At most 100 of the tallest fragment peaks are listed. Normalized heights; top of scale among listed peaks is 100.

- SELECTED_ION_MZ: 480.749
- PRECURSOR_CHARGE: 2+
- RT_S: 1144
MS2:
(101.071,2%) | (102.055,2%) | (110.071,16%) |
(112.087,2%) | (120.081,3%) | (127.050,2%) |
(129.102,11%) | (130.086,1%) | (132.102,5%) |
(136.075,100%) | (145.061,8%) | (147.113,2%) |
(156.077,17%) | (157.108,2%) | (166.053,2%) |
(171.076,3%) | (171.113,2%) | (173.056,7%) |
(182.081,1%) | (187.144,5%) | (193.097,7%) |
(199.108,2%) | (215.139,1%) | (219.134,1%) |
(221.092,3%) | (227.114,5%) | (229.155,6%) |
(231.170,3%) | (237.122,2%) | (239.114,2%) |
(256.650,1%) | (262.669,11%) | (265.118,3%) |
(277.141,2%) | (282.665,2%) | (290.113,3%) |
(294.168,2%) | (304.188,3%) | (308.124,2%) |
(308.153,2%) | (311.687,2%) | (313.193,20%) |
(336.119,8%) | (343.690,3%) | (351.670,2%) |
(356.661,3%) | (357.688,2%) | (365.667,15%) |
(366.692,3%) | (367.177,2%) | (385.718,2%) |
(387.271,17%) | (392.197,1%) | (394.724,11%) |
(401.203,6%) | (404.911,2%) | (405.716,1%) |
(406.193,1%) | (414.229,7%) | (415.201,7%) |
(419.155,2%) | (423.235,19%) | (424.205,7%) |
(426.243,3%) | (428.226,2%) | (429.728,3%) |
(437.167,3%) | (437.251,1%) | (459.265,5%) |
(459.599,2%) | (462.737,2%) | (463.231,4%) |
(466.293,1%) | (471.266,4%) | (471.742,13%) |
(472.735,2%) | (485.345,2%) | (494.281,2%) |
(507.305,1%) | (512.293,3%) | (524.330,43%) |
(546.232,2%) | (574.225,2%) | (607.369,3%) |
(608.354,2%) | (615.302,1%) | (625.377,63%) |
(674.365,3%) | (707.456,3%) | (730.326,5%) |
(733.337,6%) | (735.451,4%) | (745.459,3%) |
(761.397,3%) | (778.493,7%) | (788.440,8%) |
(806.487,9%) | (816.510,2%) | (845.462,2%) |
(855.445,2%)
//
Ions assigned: 132.102 -> y1 +L; 231.170 -> y2 +V; 387.271 -> y3 +R; 524.330 -> y4 +H; 262.669 -> y4++; 625.377 -> y5 +T; 313.193 -> y5++; 788.440 -> y6 +Y; 394.724 -> y6++; 845.462 -> y7 +G; 423.235 -> y7++; 173.056 -> b2 +DG; 336.119 -> b3 +Y; 437.167 -> b4 +T; 574.225 -> b5 +H; 730.326 -> b6 +R; 365.667 -> b6++; 415.201 -> b7++ +V; 507.305 -> y4-NH3; 607.369 -> y5-H2O; 608.354 -> y5-NH3; 304.188 -> y5-H2O++; 385.718 -> y6-H2O++; 414.229 -> y7-H2O++; 419.155 -> b4-H2O; 356.661 -> b6-H2O++; 406.193 -> b7-H2O++; 145.061 -> a2; 308.124 -> a3; 546.232 -> a5; 471.742 -> parent-H2O++; 193.097 -> internal-GY-CO; 221.092 -> internal-GY; 237.122 -> internal-YT-CO; 239.114 -> internal-TH; 265.118 -> internal-YT; 294.168 -> internal-HR; 494.281 -> internal-THRV; 110.071 -> imm H; 112.087 -> imm R-NH3; 136.075 -> imm Y
Candidate: DGYTHRVL
Confidence: confident, 99%
Mods: none
Share of listed intensity explained: 70%
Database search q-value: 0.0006

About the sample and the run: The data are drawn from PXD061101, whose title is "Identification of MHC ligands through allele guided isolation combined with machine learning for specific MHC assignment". Sample origin: Homo sapiens. Recorded for this sample: strain: LP-1; material: cell line MHC class I immunopeptides; extract: sequential acetonitrile elution (mix). No protease was added before measurement. Acquired on Q Exactive with HCD.